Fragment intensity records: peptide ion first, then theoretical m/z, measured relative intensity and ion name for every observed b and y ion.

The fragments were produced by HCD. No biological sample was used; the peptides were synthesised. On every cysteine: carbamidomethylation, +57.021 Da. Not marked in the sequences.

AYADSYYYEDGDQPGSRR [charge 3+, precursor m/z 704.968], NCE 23
235.108 ... 26 <b2>
306.145 ... 7 <b3>
350.696 ... 2 <y6 2+>
421.172 ... 3 <b4>
436.720 ... 2 <y8 2+>
508.204 ... 2 <b5>
558.755 ... 2 <y10 2+>
640.287 ... 6 <y11 2+>
671.267 ... 1 <b6>
700.385 ... 2 <y6>
721.818 ... 13 <y12 2+>
803.350 ... 11 <y13 2+>
846.866 ... 17 <y14 2+>
872.433 ... 1 <y8>
904.380 ... 34 <y15 2+>
939.898 ... 100 <y16 2+>
1021.430 ... 3 <y17 2+>

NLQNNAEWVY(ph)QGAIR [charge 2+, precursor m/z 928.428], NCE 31
175.119 ... 16 <y1>
228.134 ... 15 <b2>
288.203 ... 7 <y2>
356.193 ... 21 <b3>
359.240 ... 2 <y3>
416.262 ... 19 <y4>
470.236 ... 6 <b4>
544.320 ... 20 <y5>
584.279 ... 3 <b5>
655.316 ... 7 <b6>
784.358 ... 2 <b7>
787.350 ... 68 <y6>
886.418 ... 56 <y7>
1072.498 ... 100 <y8>
1201.540 ... 31 <y9>
1272.577 ... 34 <y10>
1386.620 ... 18 <y11>
1500.663 ... 28 <y12>

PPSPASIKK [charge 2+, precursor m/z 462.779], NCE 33
147.113 ... 100 <y1>
195.113 ... 14 <b2>
275.208 ... 25 <y2>
282.145 ... 20 <b3>
322.211 ... 20 <y6 2+>
365.727 ... 8 <y7 2+>
388.292 ... 4 <y3>
414.253 ... 58 <y8 2+>
450.235 ... 10 <b5>
475.324 ... 9 <y4>
537.267 ... 23 <b6>
546.361 ... 5 <y5>
643.414 ... 66 <y6>
650.351 ... 34 <b7>
730.446 ... 40 <y7>
778.446 ... 35 <b8>
827.499 ... 90 <y8>

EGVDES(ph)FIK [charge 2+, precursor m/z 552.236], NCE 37
147.113 ... 100 <y1>
187.071 ... 28 <b2>
260.197 ... 29 <y2>
407.265 ... 20 <y3>
574.264 ... 16 <y4>
818.333 ... 14 <y6>

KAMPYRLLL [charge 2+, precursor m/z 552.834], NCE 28
132.102 ... 2 <y1>
200.139 ... 9 <b2>
245.186 ... 1 <y2>
331.180 ... 20 <b3>
387.747 ... 4 <y6 2+>
430.744 ... 3 <b7 2+>
453.267 ... 7 <y7 2+>
487.286 ... 16 <b8 2+>
514.371 ... 2 <y4>
677.434 ... 4 <y5>
747.397 ... 1 <b6>
774.487 ... 100 <y6>
860.481 ... 2 <b7>
905.528 ... 52 <y7>
973.565 ... 2 <b8>
976.565 ... 57 <y8>

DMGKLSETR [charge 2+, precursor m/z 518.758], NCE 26
247.075 ... 11 <b2>
276.167 ... 50 <y2>
367.214 ... 17 <y6 2+>
395.725 ... 67 <y7 2+>
432.191 ... 11 <b4>
461.245 ... 89 <y8 2+>
492.241 ... 56 <y4>
545.275 ... 17 <b5>
605.325 ... 100 <y5>
733.420 ... 6 <y6>
761.350 ... 17 <b7>
790.442 ... 50 <y7>

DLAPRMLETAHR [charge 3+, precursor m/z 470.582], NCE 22
229.118 ... 29 <b2>
242.635 ... 2 <y4 2+>
300.155 ... 8 <b3>
383.215 ... 2 <y3>
484.263 ... 6 <y4>
555.795 ... 75 <y9 2+>
591.314 ... 100 <y10 2+>
613.305 ... 4 <y5>

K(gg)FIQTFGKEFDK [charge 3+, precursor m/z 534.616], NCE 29
147.113 ... 37 <y1>
262.140 ... 13 <y2>
316.182 ... 6 <b4 2+>
333.676 ... 5 <y5 2+>
362.187 ... 11 <y6 2+>
366.706 ... 2 <b5 2+>
390.214 ... 20 <b2>
409.208 ... 16 <y3>
435.721 ... 20 <y7 2+>
486.245 ... 20 <y8 2+>
503.298 ... 33 <b3>
538.251 ... 24 <y4>
550.275 ... 34 <y9 2+>
597.319 ... 7 <b9 2+>
606.817 ... 100 <y10 2+>
631.356 ... 15 <b4>
666.346 ... 9 <y5>
670.854 ... 4 <b10 2+>
680.351 ... 89 <y11 2+>
723.367 ... 87 <y6>
728.367 ... 13 <b11 2+>
732.404 ... 20 <b5>
870.436 ... 42 <y7>
879.472 ... 5 <b6>
971.483 ... 48 <y8>
1099.542 ... 12 <y9>
1212.626 ... 3 <y10>

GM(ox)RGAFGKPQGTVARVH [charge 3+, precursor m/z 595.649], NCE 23
156.077 ... 14 <y1>
411.208 ... 7 <b8 2+>
482.770 ... 100 <y9 2+>
739.421 ... 21 <y7>
821.409 ... 36 <b8>
964.532 ... 14 <y9>

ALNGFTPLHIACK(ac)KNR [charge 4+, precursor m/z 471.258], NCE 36
175.119 ... 14 <y1>
185.128 ... 25 <b2>
289.162 ... 12 <y2>
294.185 ... 8 <y4 2+>
299.171 ... 2 <b3>
356.863 ... 11 <y8 3+>
374.200 ... 5 <y5 2+>
394.557 ... 1 <y9 3+>
409.719 ... 11 <y6 2+>
417.257 ... 11 <y3>
426.908 ... 16 <y10 3+>
460.591 ... 5 <y11 3+>
466.261 ... 16 <y7 2+>
534.790 ... 77 <y8 2+>
587.362 ... 12 <y4>
591.332 ... 17 <y9 2+>
639.859 ... 56 <y10 2+>
690.382 ... 24 <y11 2+>
747.393 ... 24 <y5>
792.427 ... 5 <y13 2+>
797.432 ... 5 <b14 2+>
818.430 ... 100 <y6>
931.514 ... 62 <y7>
1068.573 ... 21 <y8>
1181.657 ... 6 <y9>
1278.710 ... 6 <y10>

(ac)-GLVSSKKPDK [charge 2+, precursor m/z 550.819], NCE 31
147.113 ... 19 <y1>
213.123 ... 60 <b2>
262.140 ... 7 <y2>
312.192 ... 35 <b3>
351.711 ... 3 <y6 2+>
359.193 ... 47 <y3>
395.227 ... 21 <y7 2+>
399.224 ... 12 <b4>
444.761 ... 36 <y8 2+>
477.766 ... 8 <b9 2+>
487.287 ... 24 <y4>
501.303 ... 7 <y9 2+>
615.382 ... 8 <y5>
702.414 ... 22 <y6>
742.446 ... 14 <b7>
789.446 ... 100 <y7>
839.499 ... 1 <b8>
888.515 ... 20 <y8>
954.525 ... 10 <b9>

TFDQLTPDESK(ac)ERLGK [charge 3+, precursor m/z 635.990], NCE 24
249.123 ... 15 <b2>
364.150 ... 6 <b3>
492.209 ... 3 <b4>
494.775 ... 1 <y8 2+>
600.815 ... 19 <y10 2+>
605.293 ... 3 <b5>
651.338 ... 32 <y11 2+>
707.880 ... 24 <y12 2+>
771.910 ... 15 <y13 2+>
829.423 ... 100 <y14 2+>
859.500 ... 1 <y7>
902.957 ... 3 <y15 2+>
988.542 ... 1 <y8>
1200.622 ... 6 <y10>

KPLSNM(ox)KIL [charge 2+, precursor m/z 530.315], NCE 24
226.155 ... 4 <b2>
245.186 ... 11 <y2>
339.239 ... 3 <b3>
408.226 ... 15 <b7 2+>
464.768 ... 100 <b8 2+>
466.268 ... 10 <y8 2+>
687.349 ... 4 <b6>
721.391 ... 2 <y6>
815.444 ... 14 <b7>
834.475 ... 3 <y7>
931.528 ... 7 <y8>

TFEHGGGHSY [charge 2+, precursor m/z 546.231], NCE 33
182.081 ... 73 <y1>
249.123 ... 71 <b2>
269.113 ... 74 <y2>
357.651 ... 56 <y7 2+>
378.166 ... 15 <b3>
406.172 ... 15 <y3>
412.178 ... 88 <b8 2+>
422.173 ... 46 <y8 2+>
455.694 ... 53 <b9 2+>
495.707 ... 24 <y9 2+>
515.225 ... 43 <b4>
520.215 ... 12 <y5>
572.246 ... 16 <b5>
577.237 ... 100 <y6>
686.289 ... 40 <b7>
714.295 ... 78 <y7>
823.348 ... 37 <b8>
843.338 ... 55 <y8>